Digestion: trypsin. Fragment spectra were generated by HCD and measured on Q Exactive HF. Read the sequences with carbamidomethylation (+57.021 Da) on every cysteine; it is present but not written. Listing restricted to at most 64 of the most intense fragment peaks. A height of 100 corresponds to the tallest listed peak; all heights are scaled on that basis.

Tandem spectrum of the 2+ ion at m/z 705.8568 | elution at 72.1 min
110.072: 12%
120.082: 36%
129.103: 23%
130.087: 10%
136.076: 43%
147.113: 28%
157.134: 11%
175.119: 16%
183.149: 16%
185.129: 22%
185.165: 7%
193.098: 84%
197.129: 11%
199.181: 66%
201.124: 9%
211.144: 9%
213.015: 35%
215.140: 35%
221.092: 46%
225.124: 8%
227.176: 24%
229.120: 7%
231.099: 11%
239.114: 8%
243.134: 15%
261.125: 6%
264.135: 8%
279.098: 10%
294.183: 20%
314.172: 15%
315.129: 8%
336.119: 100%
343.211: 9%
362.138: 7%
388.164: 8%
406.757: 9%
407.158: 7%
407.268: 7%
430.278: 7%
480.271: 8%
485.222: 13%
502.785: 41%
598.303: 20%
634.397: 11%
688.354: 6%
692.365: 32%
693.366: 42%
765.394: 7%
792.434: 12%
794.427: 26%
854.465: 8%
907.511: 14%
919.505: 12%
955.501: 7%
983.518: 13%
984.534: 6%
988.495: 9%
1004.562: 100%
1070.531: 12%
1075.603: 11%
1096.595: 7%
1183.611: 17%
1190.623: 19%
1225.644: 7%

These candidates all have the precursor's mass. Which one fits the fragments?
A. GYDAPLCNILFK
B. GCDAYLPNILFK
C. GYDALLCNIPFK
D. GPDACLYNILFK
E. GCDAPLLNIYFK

Answer: A
The number of matched b and y ions is 13 for A, 4 for B, 9 for C, 4 for D and 2 for E.

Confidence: 99%
Ions assigned: 120.082 imm. F; 129.103 y1-H2O; 130.087 y1-NH3; 136.076 imm. Y; 147.113 y1; 183.149 internal PL-CO; 193.098 a2; 199.181 internal IL-CO; 211.144 internal PL; 221.092 b2; 227.176 internal IL; 279.098 internal YD; 294.183 y2; 336.119 b3; 388.164 internal LCN; 407.158 b4; 407.268 y3; 485.222 internal PLCN; 502.785 y8^2; 598.303 internal PLCNI; 634.397 y5; 794.427 y6; 907.511 y7; 1004.562 y8; 1075.603 y9; 1190.623 y10